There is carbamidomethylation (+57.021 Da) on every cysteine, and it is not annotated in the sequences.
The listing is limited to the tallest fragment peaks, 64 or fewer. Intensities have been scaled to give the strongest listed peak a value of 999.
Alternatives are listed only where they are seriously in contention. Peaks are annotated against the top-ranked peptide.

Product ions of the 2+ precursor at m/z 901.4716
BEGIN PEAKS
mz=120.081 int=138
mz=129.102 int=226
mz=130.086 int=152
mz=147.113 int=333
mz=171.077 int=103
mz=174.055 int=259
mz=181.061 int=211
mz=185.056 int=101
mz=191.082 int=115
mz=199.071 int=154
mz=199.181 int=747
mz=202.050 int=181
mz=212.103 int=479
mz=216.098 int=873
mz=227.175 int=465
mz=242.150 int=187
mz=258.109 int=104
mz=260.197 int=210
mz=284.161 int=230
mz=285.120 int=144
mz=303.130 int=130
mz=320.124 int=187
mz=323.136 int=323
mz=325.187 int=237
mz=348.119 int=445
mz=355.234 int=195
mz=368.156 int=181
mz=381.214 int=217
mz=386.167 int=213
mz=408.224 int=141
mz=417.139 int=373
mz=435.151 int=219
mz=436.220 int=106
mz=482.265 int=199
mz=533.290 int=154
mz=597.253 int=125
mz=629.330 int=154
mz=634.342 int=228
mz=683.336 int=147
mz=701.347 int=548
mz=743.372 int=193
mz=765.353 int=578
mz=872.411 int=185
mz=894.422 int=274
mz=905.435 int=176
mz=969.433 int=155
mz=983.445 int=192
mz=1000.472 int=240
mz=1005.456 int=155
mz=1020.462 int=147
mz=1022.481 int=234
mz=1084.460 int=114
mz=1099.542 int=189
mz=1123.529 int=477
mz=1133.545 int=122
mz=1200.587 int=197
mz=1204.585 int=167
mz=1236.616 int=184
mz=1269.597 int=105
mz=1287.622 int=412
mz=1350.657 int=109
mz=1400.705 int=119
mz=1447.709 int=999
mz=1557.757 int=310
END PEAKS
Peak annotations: 147.113: y1, 260.197: y2, 533.290: y5, 634.342: y6, 894.422: y8, 1022.481: y9, 1123.529: y10, 1236.616: y11, 1350.657: y12, 1447.709: y13, 227.175: b2, 355.234: b3, 129.102: y1-18, 130.086: y1-17, 1005.456: y9-17, 1557.757: y14-18, 199.181: a2, 325.187: int. PNL, 683.336: int. PNLTQE
Proposed peptide: ILQPNLTQEMTSGELK - 50%; else LLQPNLTQEMTSGELK - 50%
The sequence fits with Ile and with Leu.

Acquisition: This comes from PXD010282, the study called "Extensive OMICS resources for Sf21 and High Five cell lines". Organisms in this study: Spodoptera frugiperda and Trichoplusia ni. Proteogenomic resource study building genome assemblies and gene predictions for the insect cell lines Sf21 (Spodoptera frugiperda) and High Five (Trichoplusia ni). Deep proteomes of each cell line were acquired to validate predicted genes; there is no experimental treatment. Sample details: strain: Sf21; material: cells; extract: tryptic peptides, high pH reversed-phase prefractionated; method: MaxQuant Andromeda peak list, HCD FTMS. The peptides come from proteins digested with trypsin. The peak lists were processed by MaxQuant, which moves fragments of known charge to their 1+ m/z.